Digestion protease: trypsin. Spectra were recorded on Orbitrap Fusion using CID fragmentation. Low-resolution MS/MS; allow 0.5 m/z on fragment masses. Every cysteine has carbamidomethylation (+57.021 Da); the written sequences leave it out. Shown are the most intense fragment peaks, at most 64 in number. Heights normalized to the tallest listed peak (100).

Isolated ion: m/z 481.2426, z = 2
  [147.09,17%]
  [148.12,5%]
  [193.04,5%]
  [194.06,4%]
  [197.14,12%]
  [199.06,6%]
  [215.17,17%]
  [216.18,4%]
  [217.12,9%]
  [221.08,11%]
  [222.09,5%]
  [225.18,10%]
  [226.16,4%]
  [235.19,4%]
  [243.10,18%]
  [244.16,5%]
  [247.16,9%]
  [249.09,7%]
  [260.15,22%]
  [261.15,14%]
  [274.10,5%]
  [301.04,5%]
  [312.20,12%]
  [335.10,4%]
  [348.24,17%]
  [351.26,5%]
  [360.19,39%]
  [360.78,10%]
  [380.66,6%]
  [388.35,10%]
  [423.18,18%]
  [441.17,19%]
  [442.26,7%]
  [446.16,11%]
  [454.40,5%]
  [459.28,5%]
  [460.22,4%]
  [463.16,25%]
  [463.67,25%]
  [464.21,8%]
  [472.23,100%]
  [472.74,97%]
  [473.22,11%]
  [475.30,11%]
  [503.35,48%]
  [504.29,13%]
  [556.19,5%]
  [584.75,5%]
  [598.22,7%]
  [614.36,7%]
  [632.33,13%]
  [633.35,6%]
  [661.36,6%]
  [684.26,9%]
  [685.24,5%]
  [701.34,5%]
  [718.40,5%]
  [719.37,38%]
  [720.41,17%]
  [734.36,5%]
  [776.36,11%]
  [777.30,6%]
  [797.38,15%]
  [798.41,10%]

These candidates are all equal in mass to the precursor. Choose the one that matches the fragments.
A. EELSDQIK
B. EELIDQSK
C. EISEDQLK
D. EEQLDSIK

Result: C, EISEDQLK.

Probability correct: 0.99
Fragment assignments:
y1 147.09
a2 215.17
b2-H2O 225.18
b2 243.10
y2 260.15
b3-H2O 312.20
y6++ 360.19
y3 388.35
b4-H2O 441.17
b4-H2O iso1 442.26
b4 459.28
p-H2O++ 472.23
y4 503.35
y4 iso1 504.29
b5-H2O 556.19
y5-H2O 614.36
y5 632.33
y5 iso1 633.35
b6-H2O 684.26
y6-H2O 701.34
y6 719.37
y6 iso1 720.41
b7-H2O 797.38
b7-H2O iso1 798.41